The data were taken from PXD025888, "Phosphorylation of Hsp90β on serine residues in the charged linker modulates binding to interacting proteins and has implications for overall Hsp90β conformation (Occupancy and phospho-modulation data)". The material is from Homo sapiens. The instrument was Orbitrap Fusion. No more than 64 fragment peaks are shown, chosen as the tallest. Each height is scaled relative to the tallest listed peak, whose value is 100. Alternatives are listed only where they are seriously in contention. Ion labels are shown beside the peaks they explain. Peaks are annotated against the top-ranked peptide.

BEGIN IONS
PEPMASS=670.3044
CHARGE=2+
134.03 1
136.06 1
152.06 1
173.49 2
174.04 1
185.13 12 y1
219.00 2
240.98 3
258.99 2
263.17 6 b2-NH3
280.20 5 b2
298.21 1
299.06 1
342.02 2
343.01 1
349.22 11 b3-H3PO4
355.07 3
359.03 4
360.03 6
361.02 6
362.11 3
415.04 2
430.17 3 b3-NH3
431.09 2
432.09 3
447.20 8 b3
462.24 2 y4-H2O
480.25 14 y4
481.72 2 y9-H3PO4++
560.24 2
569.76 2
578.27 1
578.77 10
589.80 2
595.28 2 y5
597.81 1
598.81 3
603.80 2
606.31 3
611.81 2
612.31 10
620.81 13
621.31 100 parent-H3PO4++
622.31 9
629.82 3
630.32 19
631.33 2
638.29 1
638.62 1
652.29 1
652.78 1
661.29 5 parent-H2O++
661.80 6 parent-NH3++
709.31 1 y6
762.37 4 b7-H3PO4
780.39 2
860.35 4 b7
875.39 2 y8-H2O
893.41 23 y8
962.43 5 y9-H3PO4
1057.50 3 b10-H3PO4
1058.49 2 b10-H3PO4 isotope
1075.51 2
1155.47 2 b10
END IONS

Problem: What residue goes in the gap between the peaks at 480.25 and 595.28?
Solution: The gap equals 115.03 and corresponds to aspartate (D), which has a residue mass of 115.03.

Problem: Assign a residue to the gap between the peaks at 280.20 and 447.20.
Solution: The gap is 167.00, which matches serine (S) with phosphorylation, residue mass 167.00.

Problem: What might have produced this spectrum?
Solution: LR[Label:13C(6)15N(4)]S[Phospho]PSNDSAHR[Label:13C(6)15N(4)] (99%)